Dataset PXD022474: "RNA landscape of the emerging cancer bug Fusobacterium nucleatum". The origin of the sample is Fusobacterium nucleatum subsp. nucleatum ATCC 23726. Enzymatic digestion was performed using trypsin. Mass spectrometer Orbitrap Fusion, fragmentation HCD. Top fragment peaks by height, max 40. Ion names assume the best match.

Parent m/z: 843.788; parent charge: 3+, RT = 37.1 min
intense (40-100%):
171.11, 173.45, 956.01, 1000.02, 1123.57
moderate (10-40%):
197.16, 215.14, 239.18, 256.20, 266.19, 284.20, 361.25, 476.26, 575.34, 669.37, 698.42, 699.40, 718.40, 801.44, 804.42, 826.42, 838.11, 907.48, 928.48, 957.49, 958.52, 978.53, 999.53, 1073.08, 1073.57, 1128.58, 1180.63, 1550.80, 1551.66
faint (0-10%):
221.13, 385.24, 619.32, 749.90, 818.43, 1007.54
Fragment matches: 361.25 y3; 575.34 y5; 801.44 y14^2+; 907.48 y16^2+; 956.01 y17^2+; 999.53 y18^2+; 1123.57 y20^2+; 171.11 b1; 284.20 b2; 385.24 b3; 928.48 b8; 266.19 b2-H2O; 256.20 a2; 838.11 p-NH3^3+
Peptide: (ac)-KITFSPPDITDREIAEVVDTLK [40%]; else none of these [60%]
Measured neutral mass: 2528.342 Da